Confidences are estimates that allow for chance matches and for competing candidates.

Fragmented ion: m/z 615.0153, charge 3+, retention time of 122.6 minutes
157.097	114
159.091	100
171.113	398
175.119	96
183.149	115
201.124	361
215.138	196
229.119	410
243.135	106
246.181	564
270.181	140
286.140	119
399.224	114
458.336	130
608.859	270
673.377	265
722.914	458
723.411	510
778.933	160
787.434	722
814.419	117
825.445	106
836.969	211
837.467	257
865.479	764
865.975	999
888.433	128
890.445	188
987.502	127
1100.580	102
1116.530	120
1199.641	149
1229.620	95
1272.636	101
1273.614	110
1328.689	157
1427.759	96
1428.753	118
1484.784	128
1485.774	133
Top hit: LGVEVEYRPINDLVVK
Posterior probability: 99%
Alternative assignments: none close
Mass error: -0.6 ppm
Explained intensity: 71%
Cleavages seen: 8 of 15
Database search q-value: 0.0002
Source protein: lipoate--protein ligase (aq_1952, O67765)
Protein positions: 113-128
Protein's organism: Aquifex aeolicus
Measured neutral mass: 1842.024 Da
Order not fixed by the main ion series: Y7-D12, L13-V14, V15-K16
Peak identities: int(GV) at 157.097, b2 at 171.113, int(VE-CO) at 201.124, int(VE) at 229.119, y2 at 246.181, b3 at 270.181, int(GVE) at 286.140, b4 at 399.224, y4 at 458.336, y10++ at 608.859, y11++ at 673.377, y12++ at 722.914, y12++ M+1 at 723.411, y13++ at 787.434, y14++ at 836.969, y14++ M+1 at 837.467, y15++ at 865.479, y15++ M+1 at 865.975

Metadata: In terms of species, the sample is from Aquifex aeolicus. Recorded for this sample: strain: VF5; material: cells; medium: SME mineral medium with thiosulfate under H2/CO2; time: late exponential phase; extract: total protein extract (5% SDS), S-Trap digestion. The protease used was trypsin. Mass spectrometer: Q Exactive. Fragmentation method: HCD.